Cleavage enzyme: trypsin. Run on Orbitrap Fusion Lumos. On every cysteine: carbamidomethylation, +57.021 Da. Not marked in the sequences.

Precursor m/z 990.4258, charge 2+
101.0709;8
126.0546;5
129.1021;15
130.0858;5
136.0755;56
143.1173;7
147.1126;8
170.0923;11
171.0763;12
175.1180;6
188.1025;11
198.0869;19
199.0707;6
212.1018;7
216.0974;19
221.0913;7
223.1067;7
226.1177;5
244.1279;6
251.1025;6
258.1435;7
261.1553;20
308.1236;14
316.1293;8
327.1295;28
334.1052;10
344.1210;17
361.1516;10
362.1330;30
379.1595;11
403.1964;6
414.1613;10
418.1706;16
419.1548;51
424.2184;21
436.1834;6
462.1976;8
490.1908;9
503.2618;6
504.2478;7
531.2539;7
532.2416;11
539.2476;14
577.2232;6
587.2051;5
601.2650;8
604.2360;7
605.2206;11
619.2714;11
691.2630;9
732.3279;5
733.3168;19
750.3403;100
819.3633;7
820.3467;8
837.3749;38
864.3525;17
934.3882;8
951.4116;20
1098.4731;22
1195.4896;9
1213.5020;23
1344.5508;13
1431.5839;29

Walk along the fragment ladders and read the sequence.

The precursor appears at m/z 990.4258 with charge 2+; its neutral mass is 1978.837 Da.

With water plus a proton (19.018) as the starting point, the y ladder from the C-terminus reads:
y1 147.1126: +128.0948 = K
y2 261.1553: +114.0427 = N
y3 424.2184: +163.0631 = Y
y4 539.2476: +115.0292 = D
y6 750.3403: +211.0927 = possibly N + P (order not shown)
y7 837.3749: +87.0346 = S
y8 951.4116: +114.0367 = N
y9 1098.4731: +147.0615 = F
y10 1213.5020: +115.0289 = D
y11 1344.5508: +131.0488 = M
y12 1431.5839: +87.0331 = S
Mass difference, last y ion to MH+: 548.26 = a gap of unknown composition

b series, N-terminal end first, starting from the mass of a proton (1.007):
b2 216.0974: +215.0901 = possibly N + T, or Q + S (order not shown)
b3 379.1595: +163.0621 = Y
b4 436.1834: +57.0239 = G

b 436.1834 plus y 1431.5839 differs from the neutral mass plus two protons by 113.08 = L/I

Combined: <215.0901>YGLSMDFNS<211.0927>DYNK. These steps give only the mass of each gap. L = Leu or Ile.

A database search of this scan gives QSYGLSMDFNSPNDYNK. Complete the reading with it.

The gap of 215.0901 is QS, calculated 215.091.
The gap of 211.0927 is PN, calculated 211.096.
Its calculated mass is 1978.837 Da, and the precursor gives 1978.837.

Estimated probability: 99%
Peak annotations:
101.0709: a1
129.1021: y1-18
130.0858: y1-17
136.0755: imm Y
147.1126: y1
188.1025: a2
198.0869: b2-18
199.0707: b2-17
212.1018: internal-PN
216.0974: b2
221.0913: internal-YG
223.1067: internal-SY-28
244.1279: y2-17
251.1025: internal-SY
258.1435: internal-GLS
261.1553: y2
308.1236: internal-SYG
327.1295: internal-PND
334.1052: internal-SMD
361.1516: b3-18
362.1330: b3-17
379.1595: b3
414.1613: internal-SPND
418.1706: b4-18
419.1548: b4-17
424.2184: y3
436.1834: b4
490.1908: internal-PNDY
531.2539: b5-18
532.2416: b5-17
539.2476: y4
604.2360: internal-PNDYN
619.2714: b6-17
732.3279: y6-18
733.3168: y6-17
750.3403: y6
819.3633: y7-18
820.3467: y7-17
837.3749: y7
864.3525: b8-18
934.3882: y8-17
951.4116: y8
1098.4731: y9
1195.4896: y10-18
1213.5020: y10
1344.5508: y11
1431.5839: y12